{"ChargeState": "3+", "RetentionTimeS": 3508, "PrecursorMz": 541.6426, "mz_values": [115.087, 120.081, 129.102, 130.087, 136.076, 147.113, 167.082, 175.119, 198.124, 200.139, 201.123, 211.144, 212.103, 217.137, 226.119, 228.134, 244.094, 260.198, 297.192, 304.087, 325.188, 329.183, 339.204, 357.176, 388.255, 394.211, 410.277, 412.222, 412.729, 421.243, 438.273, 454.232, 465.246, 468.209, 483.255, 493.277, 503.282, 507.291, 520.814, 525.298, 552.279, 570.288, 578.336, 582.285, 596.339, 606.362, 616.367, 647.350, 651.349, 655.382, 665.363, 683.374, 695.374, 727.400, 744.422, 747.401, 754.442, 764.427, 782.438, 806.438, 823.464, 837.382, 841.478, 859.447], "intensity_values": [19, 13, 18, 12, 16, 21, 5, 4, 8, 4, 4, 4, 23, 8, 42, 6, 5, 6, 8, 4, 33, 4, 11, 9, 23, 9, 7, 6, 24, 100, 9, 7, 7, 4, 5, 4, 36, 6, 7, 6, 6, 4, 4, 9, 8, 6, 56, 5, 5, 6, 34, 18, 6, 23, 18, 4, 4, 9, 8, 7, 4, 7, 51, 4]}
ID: LPNISASVPQLN[Deamidated]GAIK
Probability correct: 99%
Close rivals: none
PTMs: deamidation on N12
Theoretical neutral mass: 1621.9039 Da
Error: +1.3 ppm
Bond coverage: 13 of 15
Order not fixed by the main ion series: L1-P2, G13-A14
Fragment ions:
ion	m/z
y1-H2O	129.10
y1-NH3	130.09
y1	147.11
int PQ-CO	198.12
int NI-CO	200.14
int IS	201.12
b2	211.14
int PN	212.10
int PQ	226.12
int NI	228.13
int N[Deamidated]GA	244.09
y2	260.20
a3	297.19
b3	325.19
int PQL	339.20
int QLN[Deamidated]	357.18
y4	388.26
a4	410.28
int PNIS	412.22
y8-NH3²⁺	412.73
y8²⁺	421.24
b4	438.27
int PQLN[Deamidated]	454.23
int PNISA	483.26
y5	503.28
b5-H2O	507.29
b5	525.30
int PNISAS	570.29
b6-H2O	578.34
int PQLN[Deamidated]GA	582.29
b6	596.34
y6	616.37
b7-H2O	665.36
b7	683.37
y7-NH3	727.40
y7	744.42
a8	754.44
b8-H2O	764.43
b8	782.44
y8	841.48

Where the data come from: The sample originates from Maribacter sp. MAR_2009_72. Experimental condition: strain: MAR_2009_72 (DSM 29384); material: cells; medium: HaHa_100V with 0.3 g/L casamino acids; treatment: galactose; dose: 2 g/L; time: harvest at OD600 0.25. The enzyme used for digestion was trypsin. Instrument and fragmentation method: Q Exactive HF, HCD.